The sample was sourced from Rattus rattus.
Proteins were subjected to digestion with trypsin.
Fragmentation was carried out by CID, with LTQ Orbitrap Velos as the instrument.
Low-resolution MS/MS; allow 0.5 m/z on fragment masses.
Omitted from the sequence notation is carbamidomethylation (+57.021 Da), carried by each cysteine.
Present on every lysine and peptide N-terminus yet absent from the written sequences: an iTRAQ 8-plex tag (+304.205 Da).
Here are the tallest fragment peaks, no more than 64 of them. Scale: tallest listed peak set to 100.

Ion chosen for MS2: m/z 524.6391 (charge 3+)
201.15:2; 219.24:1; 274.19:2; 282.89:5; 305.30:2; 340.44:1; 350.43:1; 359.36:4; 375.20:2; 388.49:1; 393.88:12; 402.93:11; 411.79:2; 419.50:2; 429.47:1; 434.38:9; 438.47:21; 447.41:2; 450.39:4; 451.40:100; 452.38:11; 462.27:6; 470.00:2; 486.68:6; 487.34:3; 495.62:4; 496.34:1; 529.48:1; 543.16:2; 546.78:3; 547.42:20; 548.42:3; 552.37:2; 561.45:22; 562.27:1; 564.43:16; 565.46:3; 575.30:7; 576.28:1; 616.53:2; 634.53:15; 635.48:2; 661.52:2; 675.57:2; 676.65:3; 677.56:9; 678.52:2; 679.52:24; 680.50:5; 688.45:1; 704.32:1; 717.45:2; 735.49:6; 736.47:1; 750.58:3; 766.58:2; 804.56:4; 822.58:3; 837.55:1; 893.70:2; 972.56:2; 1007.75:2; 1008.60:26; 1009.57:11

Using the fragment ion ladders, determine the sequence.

Precursor m/z 524.6391, charge 3+, neutral mass 1570.895 Da.

y series, C-terminal residue first, counted from water plus a proton (19.018):
y1 451.40: +432.38 = K(+304.21)
y2 564.43: +113.03 = L/I
y3 679.52: +115.09 = D
y4 750.58: +71.06 = A
y5 837.55: +86.97 = S
MH+ exceeds the last y ion by 734.35, corresponding to residues left unassigned

The b series goes from the N-terminus, and its starting value is a proton (1.007):
b2 547.42: +546.41 = a gap that fits E + L/I, or N + Q, after taking off the terminal +304.21 (order open)
b3 634.53: +87.11 = S
b4 735.49: +100.96 = T
b5 822.58: +87.09 = S
b6 893.70: +71.12 = A
b7 1008.60: +114.90 = D
Final b -> MH+ less water: 545.29 = a gap that fits K(+304.21) + L/I (order open)

Partial sequence: [546.41]STSADLK. Each L may be isoleucine.

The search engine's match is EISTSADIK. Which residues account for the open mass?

(+304.21)-EI weighs 546.332, for the gap of 546.41.
The peptide's calculated mass is 1570.903 Da.

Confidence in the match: 99%
Peak identities: 282.89 (y2++); 359.36 (b4-H2O++); 402.93 (b5-H2O++); 434.38 (b1 or y1-NH3); 438.47 (b6-H2O++); 447.41 (b6++); 451.40 (y1); 452.38 (y1 isotope); 470.00 (y6++); 547.42 (b2); 548.42 (b2 isotope); 552.37 (b8-H2O++); 564.43 (y2); 565.46 (y2 isotope); 616.53 (b3-H2O); 634.53 (b3); 635.48 (b3 isotope); 679.52 (y3); 680.50 (y3 isotope); 717.45 (b4-H2O); 735.49 (b4); 736.47 (b4 isotope); 750.58 (y4); 804.56 (b5-H2O); 822.58 (b5); 837.55 (y5); 893.70 (b6); 1008.60 (b7); 1009.57 (b7 isotope)